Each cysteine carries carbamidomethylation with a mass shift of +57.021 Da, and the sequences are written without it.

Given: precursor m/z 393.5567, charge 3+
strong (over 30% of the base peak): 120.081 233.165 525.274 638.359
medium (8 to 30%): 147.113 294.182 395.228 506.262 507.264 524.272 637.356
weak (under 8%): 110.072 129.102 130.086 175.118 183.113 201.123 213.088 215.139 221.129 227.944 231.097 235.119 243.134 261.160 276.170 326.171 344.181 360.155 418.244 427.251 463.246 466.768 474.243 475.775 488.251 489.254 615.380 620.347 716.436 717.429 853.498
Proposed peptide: LDPHTLEVVR
Reliability: 85%
Modifications: none
Calculated monoisotopic mass: 1177.6455 Da
Explained intensity: 6%
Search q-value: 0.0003
Protein's organism: Mus musculus
Measured neutral mass: 1177.648 Da
Annotation: 175.118 y(1), 615.380 y(5), 716.436 y(6), 853.498 y(7), 427.251 y(7)(2+), 475.775 y(8)(2+), 326.171 b(3), 418.244 y(7)-18(2+), 466.768 y(8)-18(2+), 201.123 a(2), 110.072 immonium H

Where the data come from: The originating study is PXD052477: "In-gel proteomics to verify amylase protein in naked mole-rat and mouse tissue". The study covers Mus musculus and Heterocephalus glaber. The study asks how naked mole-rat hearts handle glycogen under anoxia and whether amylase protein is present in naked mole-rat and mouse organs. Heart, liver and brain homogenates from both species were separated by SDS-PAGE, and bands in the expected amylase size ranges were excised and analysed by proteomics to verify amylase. Proteolysis was carried out with trypsin. Data were collected with HCD fragmentation on Orbitrap Exploris 480.